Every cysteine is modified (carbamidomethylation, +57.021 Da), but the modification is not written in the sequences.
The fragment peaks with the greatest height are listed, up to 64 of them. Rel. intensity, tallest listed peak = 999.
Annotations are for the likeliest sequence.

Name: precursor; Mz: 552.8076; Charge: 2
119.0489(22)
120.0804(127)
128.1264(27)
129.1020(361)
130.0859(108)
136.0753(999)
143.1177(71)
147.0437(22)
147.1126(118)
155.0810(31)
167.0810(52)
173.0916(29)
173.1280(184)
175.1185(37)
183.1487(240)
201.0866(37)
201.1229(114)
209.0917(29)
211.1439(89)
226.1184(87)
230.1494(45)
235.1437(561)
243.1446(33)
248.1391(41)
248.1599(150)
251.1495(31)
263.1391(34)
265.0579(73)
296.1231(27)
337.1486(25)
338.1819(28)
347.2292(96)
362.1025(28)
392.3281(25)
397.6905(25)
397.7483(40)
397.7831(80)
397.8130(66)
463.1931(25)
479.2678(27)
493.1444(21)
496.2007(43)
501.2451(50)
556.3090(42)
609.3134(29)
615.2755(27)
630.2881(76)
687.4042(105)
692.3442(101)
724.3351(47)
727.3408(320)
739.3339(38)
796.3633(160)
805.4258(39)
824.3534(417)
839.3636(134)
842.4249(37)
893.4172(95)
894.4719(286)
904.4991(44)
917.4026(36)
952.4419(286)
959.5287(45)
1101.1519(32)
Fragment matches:
- y1 +K, 147.1126
- y3 +IS, 347.2292
- y6 +TED, 692.3442
- y7 +I, 805.4258
- y8 +V, 904.4991
- b2 +SL, 201.1229
- y1-H2O, 129.1020
- y1-NH3, 130.0859
- a2, 173.1280
Suggested sequence: SLVITEDISK [likely, 75%]
Measured neutral mass: 1103.601 Da

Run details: Derived from Schistosoma mansoni. The digestion used trypsin. Instrument = Q Exactive HF.